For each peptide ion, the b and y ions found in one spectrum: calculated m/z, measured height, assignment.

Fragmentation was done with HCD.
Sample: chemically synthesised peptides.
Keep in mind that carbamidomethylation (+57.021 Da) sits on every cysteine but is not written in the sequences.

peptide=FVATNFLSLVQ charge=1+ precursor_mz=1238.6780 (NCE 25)
147.08 <4> y1
246.14 <9> y2
247.14 <3> b2
318.18 <4> b3
359.23 <3> y3
419.23 <7> b4
446.26 <10> y4
533.27 <23> b5
559.34 <13> y5
680.34 <64> b6
706.41 <16> y6
793.42 <73> b7
820.46 <6> y7
880.46 <51> b8
921.50 <6> y8
992.54 <4> y9
993.54 <100> b9
1092.61 <83> b10

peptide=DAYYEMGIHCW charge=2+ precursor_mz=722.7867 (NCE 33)
187.07 <30> b2
205.10 <3> y1
350.13 <63> b3
365.13 <37> y2
502.19 <100> y3
513.20 <7> b4
615.27 <7> y4
642.24 <3> b5
672.29 <33> y5
803.33 <39> y6
830.30 <1> b7
932.38 <29> y7
1095.44 <30> y8
1258.50 <4> y9

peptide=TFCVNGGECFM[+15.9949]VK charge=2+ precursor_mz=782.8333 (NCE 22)
147.11 <14> y1
246.18 <11> y2
249.12 <23> b2
393.22 <11> y3
409.15 <46> b3
508.22 <22> b4
540.29 <9> y4
622.27 <15> b5
658.78 <100> y11^2
679.29 <5> b6
700.32 <17> y5
732.31 <8> y12^2
736.31 <1> b7
829.36 <7> y6
865.35 <4> b8
886.38 <21> y7
943.40 <52> y8
1025.38 <2> b9
1057.44 <89> y9
1156.51 <38> y10
1172.45 <2> b10
1316.54 <27> y11
1319.49 <3> b11
1418.55 <4> b12

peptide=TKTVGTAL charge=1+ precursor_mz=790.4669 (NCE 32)
203.14 <16> y2
230.15 <100> b2
331.20 <79> b3
361.21 <31> y4
430.27 <83> b4
460.28 <24> y5
487.29 <45> b5
561.32 <37> y6
588.34 <62> b6
659.37 <89> b7

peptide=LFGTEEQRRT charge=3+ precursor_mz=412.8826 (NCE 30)
120.07 <6> y1
261.16 <3> b2
280.67 <5> y4^2
345.19 <3> y5^2
409.71 <2> y6^2
460.23 <3> y7^2
488.74 <100> y8^2
562.28 <82> y9^2

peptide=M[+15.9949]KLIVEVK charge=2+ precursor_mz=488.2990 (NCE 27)
147.11 <76> y1
246.18 <74> y2
276.14 <49> b2
365.71 <6> b6^2
375.22 <24> y3
389.22 <39> b3
414.78 <7> y7^2
474.29 <35> y4
502.31 <22> b4
587.38 <64> y5
601.37 <19> b5
700.46 <100> y6
730.42 <61> b6
828.56 <11> y7
829.49 <31> b7

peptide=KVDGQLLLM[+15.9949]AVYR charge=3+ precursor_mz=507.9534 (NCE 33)
175.12 <16> y1
228.17 <2> b2
264.64 <4> b5^2
321.18 <3> b6^2
328.17 <8> y5^2
338.18 <23> y2
343.20 <4> b3
377.73 <6> b7^2
384.71 <11> y6^2
434.27 <2> b8^2
437.25 <27> y3
507.79 <2> b9^2
508.29 <100> y4
528.28 <45> b5
641.36 <94> b6
655.32 <72> y5
754.45 <56> b7
768.41 <49> y6
867.53 <16> b8
881.49 <7> y7
994.58 <1> y8